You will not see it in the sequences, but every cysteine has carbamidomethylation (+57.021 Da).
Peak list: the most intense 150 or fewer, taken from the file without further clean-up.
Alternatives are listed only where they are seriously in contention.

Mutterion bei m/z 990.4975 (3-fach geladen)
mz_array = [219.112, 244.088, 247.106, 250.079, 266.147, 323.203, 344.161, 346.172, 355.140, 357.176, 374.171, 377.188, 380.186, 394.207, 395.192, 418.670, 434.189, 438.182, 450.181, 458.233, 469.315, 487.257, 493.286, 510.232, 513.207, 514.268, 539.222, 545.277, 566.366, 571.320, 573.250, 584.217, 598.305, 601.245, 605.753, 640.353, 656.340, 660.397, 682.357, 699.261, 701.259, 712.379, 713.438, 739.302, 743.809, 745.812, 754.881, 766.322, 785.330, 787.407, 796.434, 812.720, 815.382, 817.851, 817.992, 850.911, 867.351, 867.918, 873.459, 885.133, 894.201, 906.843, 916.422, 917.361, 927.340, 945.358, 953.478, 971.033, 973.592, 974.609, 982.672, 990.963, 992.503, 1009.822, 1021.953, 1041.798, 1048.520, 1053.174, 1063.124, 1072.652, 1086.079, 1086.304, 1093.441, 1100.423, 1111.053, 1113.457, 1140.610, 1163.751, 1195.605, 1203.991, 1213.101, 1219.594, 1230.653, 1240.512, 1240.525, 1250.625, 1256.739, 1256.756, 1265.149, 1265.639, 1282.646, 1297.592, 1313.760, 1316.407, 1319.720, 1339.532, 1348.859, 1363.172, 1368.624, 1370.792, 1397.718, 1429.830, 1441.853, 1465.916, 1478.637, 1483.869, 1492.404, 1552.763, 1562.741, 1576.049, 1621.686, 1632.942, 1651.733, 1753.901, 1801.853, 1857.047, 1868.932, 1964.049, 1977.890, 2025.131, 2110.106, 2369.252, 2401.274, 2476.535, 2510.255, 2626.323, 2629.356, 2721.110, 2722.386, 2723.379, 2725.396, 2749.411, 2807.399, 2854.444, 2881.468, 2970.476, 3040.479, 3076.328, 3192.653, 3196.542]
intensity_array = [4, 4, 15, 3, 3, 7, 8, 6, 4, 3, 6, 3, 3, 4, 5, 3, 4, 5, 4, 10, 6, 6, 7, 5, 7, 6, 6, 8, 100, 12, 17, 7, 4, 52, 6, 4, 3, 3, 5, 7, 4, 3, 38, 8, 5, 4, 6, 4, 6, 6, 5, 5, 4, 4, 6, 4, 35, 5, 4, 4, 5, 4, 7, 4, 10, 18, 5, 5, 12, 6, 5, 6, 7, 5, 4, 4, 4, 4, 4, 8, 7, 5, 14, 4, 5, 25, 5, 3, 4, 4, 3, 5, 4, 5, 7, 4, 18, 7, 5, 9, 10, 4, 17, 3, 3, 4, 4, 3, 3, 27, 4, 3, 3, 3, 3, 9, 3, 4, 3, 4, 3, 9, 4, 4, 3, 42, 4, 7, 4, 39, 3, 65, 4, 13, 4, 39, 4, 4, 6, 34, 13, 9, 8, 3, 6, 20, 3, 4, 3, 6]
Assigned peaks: 469.315 y4, 566.366 y5, 713.438 y6, 973.592 y8, 1072.652 y9, 1256.739 y11, 1313.760 y12, 1370.792 y13, 1483.869 y14, 1857.047 y17, 2025.131 y19, 2369.252 y22, 1265.149 y23^2, 2626.323 y24, 2723.379 y25, 247.106 b2, 344.161 b3, 601.245 b5, 785.330 b7, 945.358 b8, 1113.457 b10, 1339.532 b12, 927.340 b8-H2O, 219.112 a2, 573.250 a5, 917.361 a8, 374.171 int. PEF, 395.192 int. PAPE, 487.257 int. PEFL, 699.261 int. PPCPSC
Interpretation: (+26.02)-YGPPCPSCPAPEFLGGPSVFLFPPKPK
Conf.: 85%
Could also be: another sequence or form (15%)
Error: +1.7 ppm
Intensity explained: 50%
Backbone bonds with an ion: 17 of 26
Protein: Immunoglobulin heavy constant gamma 4 (IGHG4, P01861)
Precursor neutral mass: 2968.471 Da
Stretches of unproven order: Y1-G2, P6-S7, P9-A10, P11-E12, P17-S18, F20-L21, P24-K27

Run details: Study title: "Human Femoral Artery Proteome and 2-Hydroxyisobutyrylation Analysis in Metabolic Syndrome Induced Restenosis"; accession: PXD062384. The sample was taken from Homo sapiens. The peptides result from digestion with trypsin. Instrument | timsTOF Pro. Charge deconvolution was applied to those fragments whose charge was readable.